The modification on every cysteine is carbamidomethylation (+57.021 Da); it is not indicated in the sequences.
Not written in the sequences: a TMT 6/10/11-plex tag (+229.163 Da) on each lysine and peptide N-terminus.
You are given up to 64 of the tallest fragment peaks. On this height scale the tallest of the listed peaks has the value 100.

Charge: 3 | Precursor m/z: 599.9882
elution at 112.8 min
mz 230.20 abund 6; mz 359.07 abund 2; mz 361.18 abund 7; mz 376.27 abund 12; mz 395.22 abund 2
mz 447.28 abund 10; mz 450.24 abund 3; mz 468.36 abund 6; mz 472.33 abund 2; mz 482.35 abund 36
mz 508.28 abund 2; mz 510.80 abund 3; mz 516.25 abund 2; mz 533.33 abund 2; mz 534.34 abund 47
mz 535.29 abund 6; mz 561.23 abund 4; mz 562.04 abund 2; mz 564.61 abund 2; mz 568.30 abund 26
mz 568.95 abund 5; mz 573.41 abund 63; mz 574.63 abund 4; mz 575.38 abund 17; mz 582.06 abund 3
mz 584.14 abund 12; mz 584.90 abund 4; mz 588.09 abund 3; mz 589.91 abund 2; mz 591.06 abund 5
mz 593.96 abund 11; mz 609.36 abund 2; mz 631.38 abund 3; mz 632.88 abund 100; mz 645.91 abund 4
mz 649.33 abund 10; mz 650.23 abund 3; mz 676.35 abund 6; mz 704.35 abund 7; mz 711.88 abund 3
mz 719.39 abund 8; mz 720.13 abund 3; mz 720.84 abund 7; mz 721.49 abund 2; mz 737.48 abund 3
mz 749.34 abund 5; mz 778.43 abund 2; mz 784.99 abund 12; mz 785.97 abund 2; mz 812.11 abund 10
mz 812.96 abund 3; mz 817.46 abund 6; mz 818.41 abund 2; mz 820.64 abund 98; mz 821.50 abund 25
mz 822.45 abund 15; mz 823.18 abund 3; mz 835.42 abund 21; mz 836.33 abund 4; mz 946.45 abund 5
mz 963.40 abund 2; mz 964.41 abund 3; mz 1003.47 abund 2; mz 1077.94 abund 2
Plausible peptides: {"MFGRIEGEDSAK": "99%"}
Modified residues: only the fixed ones
Formula: C72[13C]8H130N18[15N]2O24S
Matched intensity: 47%
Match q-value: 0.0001
Source protein: Phosphoenolpyruvate carboxykinase, cytosolic [GTP] (Pck1, P07379)
Taxon: Rattus norvegicus
Precursor neutral mass: 1796.943 Da
Assigned peaks: b1 361.18 | y1 376.27 | y2 447.28 | b6^2 482.35 | b2 508.28 | b7^2 510.80 | y3 534.34 | y3 M+1 535.29 | b8^2 575.38 | parent-H2O^3 593.96 | y4-H2O 631.38 | b9^2 632.88 | y10^2 645.91 | y4 649.33 | y4 M+1 650.23 | b10^2 676.35 | b4-NH3 704.35 | b11^2 711.88 | y11^2 719.39 | b4 721.49 | y5 778.43 | y6 835.42 | y6 M+1 836.33 | y7 964.41 | b7-NH3 1003.47

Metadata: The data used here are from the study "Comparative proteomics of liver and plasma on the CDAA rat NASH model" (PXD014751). Sample: Rattus norvegicus. Sample conditions: strain: Han Wistar (RjHan:WI); time: 12 weeks on diet; diet: CDAA and CSAA animals mixed in one TMT plex. The enzyme used for digestion was trypsin. Acquisition details: instrument Orbitrap Fusion Lumos, fragmentation CID. The fragment scans are low resolution (about ±0.5 m/z).